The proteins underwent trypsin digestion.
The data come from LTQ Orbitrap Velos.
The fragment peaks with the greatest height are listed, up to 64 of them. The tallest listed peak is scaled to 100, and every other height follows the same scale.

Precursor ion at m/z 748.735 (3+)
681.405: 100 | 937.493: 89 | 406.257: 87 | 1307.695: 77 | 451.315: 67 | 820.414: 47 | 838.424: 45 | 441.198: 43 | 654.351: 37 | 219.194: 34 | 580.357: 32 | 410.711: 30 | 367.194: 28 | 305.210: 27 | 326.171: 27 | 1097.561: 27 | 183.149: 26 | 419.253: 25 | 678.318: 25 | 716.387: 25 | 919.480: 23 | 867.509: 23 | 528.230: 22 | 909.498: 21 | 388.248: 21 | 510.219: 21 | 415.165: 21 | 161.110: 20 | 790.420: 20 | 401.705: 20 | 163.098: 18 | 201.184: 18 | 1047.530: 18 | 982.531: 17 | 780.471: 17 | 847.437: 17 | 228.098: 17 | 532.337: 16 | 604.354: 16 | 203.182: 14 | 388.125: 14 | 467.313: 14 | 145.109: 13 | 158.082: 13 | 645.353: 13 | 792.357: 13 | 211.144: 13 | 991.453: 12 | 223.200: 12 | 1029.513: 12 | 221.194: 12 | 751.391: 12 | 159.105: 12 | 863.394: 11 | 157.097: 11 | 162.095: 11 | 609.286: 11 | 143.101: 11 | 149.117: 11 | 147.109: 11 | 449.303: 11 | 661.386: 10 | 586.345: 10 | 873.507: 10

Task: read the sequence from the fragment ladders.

The precursor at m/z 748.735, charge 3+, has a neutral mass of 2243.183 Da.

y ladder, starting at 19.018 for water plus a proton, read from the C-terminus:
y1 451.315: +432.297 = K(+304.21)
y2 580.357: +129.042 = E
y3 681.405: +101.048 = T
y4 780.471: +99.066 = V
y5 867.509: +87.038 = S
y6 982.531: +115.022 = D
y7 1097.561: +115.030 = D
y9 1307.695: +210.134 = tentatively L/I + P, order unknown
Taking the last y ion from MH+ leaves 936.50 = an open gap

Start at 1.007 (a proton) and follow the b series from the N-terminus:
b1 406.257: +405.250 = T with the terminal +304.21
b3 604.354: +198.097 = tentatively P + T, order unknown
b4 751.391: +147.037 = M(+15.99)
b5 838.424: +87.033 = S
b6 937.493: +99.069 = V

Combined: (+304.21)-T<gap 198.097>M(+15.99)SV<gap 210.134>DDSVTEK(+304.21). These steps give only the mass of each gap.

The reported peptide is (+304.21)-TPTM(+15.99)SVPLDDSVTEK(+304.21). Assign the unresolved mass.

198.097: PT, 198.100 by calculation
210.134: PL, 210.137 by calculation
Its calculated mass is 2243.182 Da, and the precursor gives 2243.183.

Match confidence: 99%
Marked peaks: y3 at 681.405 | b6 at 937.493 | b1 at 406.257 | y9 at 1307.695 | y1 at 451.315 | b5-18 at 820.414 | b5 at 838.424 | int. PLDD at 441.198 | y9^2+ at 654.351 | y2 at 580.357 | cleaved tag at 305.210 | int. PLD at 326.171 | y7 at 1097.561 | int. PL-28 at 183.149 | b6-18 at 919.480 | y5 at 867.509 | int. PLDDS at 528.230 | a6 at 909.498 | y6 at 982.531 | y4 at 780.471 | b3 at 604.354 | int. PL at 211.144 | b4 at 751.391 | b3-18 at 586.345